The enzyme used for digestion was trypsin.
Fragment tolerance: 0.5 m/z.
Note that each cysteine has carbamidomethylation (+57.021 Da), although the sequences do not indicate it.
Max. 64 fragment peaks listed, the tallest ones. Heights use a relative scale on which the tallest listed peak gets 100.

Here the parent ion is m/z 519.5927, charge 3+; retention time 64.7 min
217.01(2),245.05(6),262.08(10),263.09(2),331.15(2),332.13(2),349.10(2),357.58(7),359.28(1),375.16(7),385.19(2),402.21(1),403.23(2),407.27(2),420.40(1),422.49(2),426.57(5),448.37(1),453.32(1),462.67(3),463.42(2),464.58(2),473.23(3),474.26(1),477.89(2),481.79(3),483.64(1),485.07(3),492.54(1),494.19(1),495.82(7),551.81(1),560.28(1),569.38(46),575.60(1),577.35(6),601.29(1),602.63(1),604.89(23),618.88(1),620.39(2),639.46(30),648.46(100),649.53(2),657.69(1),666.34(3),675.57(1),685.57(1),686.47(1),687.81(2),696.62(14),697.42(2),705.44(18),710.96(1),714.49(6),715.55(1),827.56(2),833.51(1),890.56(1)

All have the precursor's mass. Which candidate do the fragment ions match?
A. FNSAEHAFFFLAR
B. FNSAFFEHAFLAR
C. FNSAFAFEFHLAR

The answer is B.

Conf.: almost certain
Labelled peaks:
| m/z | ion |
|---|---|
| 245.05 | b2-NH3 |
| 262.08 | b2 |
| 349.10 | b3 |
| 481.79 | b8-H2O 2+ |
| 495.82 | y8 2+ |
| 569.38 | y9 2+ |
| 577.35 | y5 |
| 604.89 | y10 2+ |
| 639.46 | y11-H2O 2+ |
| 648.46 | y11 2+ |
| 696.62 | y12-H2O 2+ |
| 705.44 | y12 2+ |
| 714.49 | y6 |
| 715.55 | y6 M+1 |